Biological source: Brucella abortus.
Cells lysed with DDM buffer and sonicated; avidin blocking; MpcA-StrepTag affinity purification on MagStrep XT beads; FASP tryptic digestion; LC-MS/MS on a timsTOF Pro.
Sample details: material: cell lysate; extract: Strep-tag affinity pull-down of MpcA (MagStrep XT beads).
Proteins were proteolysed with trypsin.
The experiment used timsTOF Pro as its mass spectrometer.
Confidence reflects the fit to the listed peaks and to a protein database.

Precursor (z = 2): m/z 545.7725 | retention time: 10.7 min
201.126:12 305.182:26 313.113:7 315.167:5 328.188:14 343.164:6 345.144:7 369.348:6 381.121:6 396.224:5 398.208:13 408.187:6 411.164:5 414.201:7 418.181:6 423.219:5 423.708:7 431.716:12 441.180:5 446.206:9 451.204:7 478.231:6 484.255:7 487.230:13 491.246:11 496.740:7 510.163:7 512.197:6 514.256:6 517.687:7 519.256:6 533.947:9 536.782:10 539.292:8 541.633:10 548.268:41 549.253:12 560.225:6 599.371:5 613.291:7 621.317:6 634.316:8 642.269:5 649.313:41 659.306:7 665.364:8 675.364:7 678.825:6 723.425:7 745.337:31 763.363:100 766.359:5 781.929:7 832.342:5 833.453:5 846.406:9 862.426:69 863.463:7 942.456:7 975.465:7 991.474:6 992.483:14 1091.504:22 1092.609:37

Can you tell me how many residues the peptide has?
Residues: 11.

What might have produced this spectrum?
{"VEVNTGGETGK": "99%"}

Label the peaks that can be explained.
763.36: y8; 862.43: y9; 649.31: y7; 548.27: y6; 305.18: y3; 328.19: b3; 487.23: y10-H2O++; 431.72: y9++; 201.13: a2; 491.25: y5; 991.47: y10; 343.16: internal-EVN; 315.17: internal-VNT

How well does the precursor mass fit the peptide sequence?
The deviation from the calculated m/z of 545.7724 is +0.2 ppm.

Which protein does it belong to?
LPS export ABC transporter periplasmic protein LptC (BruAb1_0151, Q57FM1), residues 56 to 66.